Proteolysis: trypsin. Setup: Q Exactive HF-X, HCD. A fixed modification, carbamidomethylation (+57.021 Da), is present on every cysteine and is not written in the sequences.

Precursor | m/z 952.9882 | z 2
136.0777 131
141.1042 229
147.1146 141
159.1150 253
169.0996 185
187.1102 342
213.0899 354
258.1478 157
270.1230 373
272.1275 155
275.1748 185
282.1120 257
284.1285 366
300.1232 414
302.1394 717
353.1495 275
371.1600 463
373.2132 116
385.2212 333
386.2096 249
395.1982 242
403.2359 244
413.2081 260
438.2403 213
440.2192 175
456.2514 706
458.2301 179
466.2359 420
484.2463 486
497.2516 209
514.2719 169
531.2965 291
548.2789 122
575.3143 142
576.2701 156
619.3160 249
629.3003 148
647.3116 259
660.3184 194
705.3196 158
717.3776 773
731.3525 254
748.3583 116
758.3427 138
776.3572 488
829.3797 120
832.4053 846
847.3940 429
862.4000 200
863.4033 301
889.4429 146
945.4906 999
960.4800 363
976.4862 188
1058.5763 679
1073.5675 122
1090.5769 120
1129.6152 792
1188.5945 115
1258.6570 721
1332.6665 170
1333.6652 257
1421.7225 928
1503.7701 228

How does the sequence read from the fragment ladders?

A precursor at m/z 952.9882 with charge 2+ means a neutral mass of 1903.962 Da.

For the y series, read from the C-terminus and start from water plus a proton (19.018):
y1 147.1146: +128.0968 = K
y2 275.1748: +128.0602 = Q
y3 403.2359: +128.0611 = Q
y4 531.2965: +128.0606 = Q
y5 717.3776: +186.0811 = W
y6 832.4053: +115.0277 = D
y7 945.4906: +113.0853 = L/I
y8 1058.5763: +113.0857 = L/I
y9 1129.6152: +71.0389 = A
y10 1258.6570: +129.0418 = E
y11 1421.7225: +163.0655 = Y
MH+ - last y ion: 483.25 = a stretch of undetermined residues

The b ions, taken from the N-terminus, build up from a proton (1.007):
b2 169.0996: +168.0923 = a gap that fits A + P (order open)
b3 284.1285: +115.0289 = D
b4 371.1600: +87.0315 = S
b5 484.2463: +113.0863 = L/I
b6 647.3116: +163.0653 = Y
b7 776.3572: +129.0456 = E
b8 847.3940: +71.0368 = A
b9 960.4800: +113.0860 = L/I
b10 1073.5675: +113.0875 = L/I
b11 1188.5945: +115.0270 = D

That gives [168.0923]DSLYEALLDWQQQK; these steps do not settle the rest. L stands for leucine or isoleucine, which have the same mass.

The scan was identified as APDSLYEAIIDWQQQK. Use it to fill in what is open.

168.0923 = AP (calculated 168.090)
The peptide's calculated mass is 1903.932 Da.

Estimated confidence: probable
Explained peaks: 136.0777 Y immonium | 141.1042 a2+ | 147.1146 y1+ | 169.0996 b2+ | 213.0899 internal PD | 258.1478 y2-NH3+ | 275.1748 y2+ | 282.1120 internal PDS-H2O | 284.1285 b3+ | 300.1232 internal PDS | 353.1495 b4-H2O+ | 371.1600 b4+ | 385.2212 y3-H2O+ | 386.2096 y3-NH3+ | 403.2359 y3+ | 413.2081 internal PDSL | 456.2514 a5+ | 466.2359 b5-H2O+ | 484.2463 b5+ | 514.2719 y4-NH3+ | 531.2965 y4+ | 576.2701 internal PDSLY | 619.3160 a6+ | 629.3003 b6-H2O+ | 647.3116 b6+ | 705.3196 internal PDSLYE | 717.3776 y5+ | 748.3583 a7+ | 758.3427 b7-H2O+ | 776.3572 b7+ | 829.3797 b8-H2O+ | 832.4053 y6+ | 847.3940 b8+ | 945.4906 y7+ | 960.4800 b9+ | 1058.5763 y8+ | 1073.5675 b10+ | 1129.6152 y9+ | 1188.5945 b11+ | 1258.6570 y10+ | 1421.7225 y11+
Looks chimeric with: SVDVGINELIMAYNLHN (2+), giving 187.1102 b2+ | 270.1230 y2+ | 302.1394 b3+ | 458.2301 b5+ | 497.2516 y4+ | 660.3184 y5+ | 731.3525 y6+ | 862.4000 y7+